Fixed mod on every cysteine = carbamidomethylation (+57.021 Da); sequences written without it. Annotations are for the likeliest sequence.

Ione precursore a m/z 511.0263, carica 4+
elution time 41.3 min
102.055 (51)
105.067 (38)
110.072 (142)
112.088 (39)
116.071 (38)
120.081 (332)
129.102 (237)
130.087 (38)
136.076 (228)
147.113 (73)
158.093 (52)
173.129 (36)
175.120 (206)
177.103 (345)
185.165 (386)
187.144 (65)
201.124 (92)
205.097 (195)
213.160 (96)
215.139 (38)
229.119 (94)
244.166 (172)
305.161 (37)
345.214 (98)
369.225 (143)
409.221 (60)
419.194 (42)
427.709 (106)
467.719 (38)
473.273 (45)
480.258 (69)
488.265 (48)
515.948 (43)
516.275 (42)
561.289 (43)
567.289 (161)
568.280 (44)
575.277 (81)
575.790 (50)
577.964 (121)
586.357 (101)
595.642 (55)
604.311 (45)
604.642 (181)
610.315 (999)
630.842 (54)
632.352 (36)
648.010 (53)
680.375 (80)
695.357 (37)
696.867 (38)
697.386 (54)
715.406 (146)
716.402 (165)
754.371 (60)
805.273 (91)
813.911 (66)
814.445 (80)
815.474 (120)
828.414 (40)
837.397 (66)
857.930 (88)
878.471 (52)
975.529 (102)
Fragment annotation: imm E (102.055) | imm R-NH3 (112.088) | imm F (120.081) | y1-NH3 (158.093) | LS-CO internal (173.129) | y1 (175.120) | a2 (185.165) | TL-CO internal (187.144) | LS internal (201.124) | b2 (213.160) | TL internal (215.139) | y2-NH3 (305.161) | y3 (409.221) | y4 (480.258) | y9++ (488.265) | y13+++ (515.948) | y5 (567.289) | y15+++ (577.964) | y16+++ (610.315) | b11++ (630.842) | y17+++ (648.010) | y6 (680.375) | y12++ (695.357) | y15-NH3++ (857.930) | y8 (878.471) | y9 (975.529)
Leading candidate: VLPGEREERPPTLSASFR
Certainty: almost certain
Modifications: none
Monoisotopic mass: 2040.0752 Da
Explained intensity: 48%
From protein: A-kinase-interacting protein 1 (AKIP1, Q9NQ31)
Protein's organism: Homo sapiens
Neutral mass: 2040.076 Da

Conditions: organism=Homo sapiens. Enzyme: trypsin. The peptide ions were fragmented by HCD.